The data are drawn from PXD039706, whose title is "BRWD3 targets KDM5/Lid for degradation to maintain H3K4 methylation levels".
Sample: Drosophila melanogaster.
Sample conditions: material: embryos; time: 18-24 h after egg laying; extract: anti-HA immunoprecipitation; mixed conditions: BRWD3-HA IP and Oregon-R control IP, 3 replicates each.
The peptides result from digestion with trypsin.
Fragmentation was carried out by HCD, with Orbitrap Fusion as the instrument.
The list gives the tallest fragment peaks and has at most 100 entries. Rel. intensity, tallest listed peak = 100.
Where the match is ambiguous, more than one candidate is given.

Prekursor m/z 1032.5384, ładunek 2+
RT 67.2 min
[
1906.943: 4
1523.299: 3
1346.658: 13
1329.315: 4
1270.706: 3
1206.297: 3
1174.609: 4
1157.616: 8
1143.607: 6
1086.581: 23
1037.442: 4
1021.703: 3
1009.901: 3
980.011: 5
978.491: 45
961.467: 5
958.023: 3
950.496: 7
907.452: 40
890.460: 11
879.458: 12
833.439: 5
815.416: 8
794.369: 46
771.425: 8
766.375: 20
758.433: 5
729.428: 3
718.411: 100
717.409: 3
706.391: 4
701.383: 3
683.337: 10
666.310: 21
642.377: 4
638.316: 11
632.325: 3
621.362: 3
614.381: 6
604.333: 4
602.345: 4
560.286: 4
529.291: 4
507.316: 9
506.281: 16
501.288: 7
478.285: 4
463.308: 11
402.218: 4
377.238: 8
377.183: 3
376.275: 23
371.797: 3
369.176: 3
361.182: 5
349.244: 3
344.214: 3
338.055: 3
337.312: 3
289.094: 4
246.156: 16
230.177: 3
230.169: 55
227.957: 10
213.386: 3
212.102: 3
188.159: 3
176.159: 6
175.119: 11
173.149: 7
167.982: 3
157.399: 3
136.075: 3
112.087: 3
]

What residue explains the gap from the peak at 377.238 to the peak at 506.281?
The gap amounts to 129.043; the matching residue is glutamate (E) at residue mass 129.043.

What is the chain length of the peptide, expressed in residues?
Residues: 14.

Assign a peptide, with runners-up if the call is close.
(+229.16)-FEC(+57.02)QLAPVGDPNMK(+229.16)
Confidence in the match: very high, 99%

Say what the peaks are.
  718.411 y4
  230.169 intact tag
  794.369 b4
  978.491 b6
  907.452 b5
  1086.581 y8
  376.275 y1
  666.310 b3
  766.375 a4
  506.281 b2
  1346.658 b10
  879.458 a5
  638.316 a3
  890.460 y6
  507.316 y2
  1157.616 y9
  377.238 b1
  950.496 a6
  961.467 b6-NH3
  833.439 y5
  289.094 int C(+57.02)Q
  1174.609 b8
  604.333 y3-NH3
  478.285 a2
  369.176 int PVGD
  1270.706 y10
  349.244 a1
  701.383 y4-NH3
  621.362 y3
  212.102 int PN

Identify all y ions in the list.
y1, y2, y3, y4, y5, y6, y8, y9 and y10.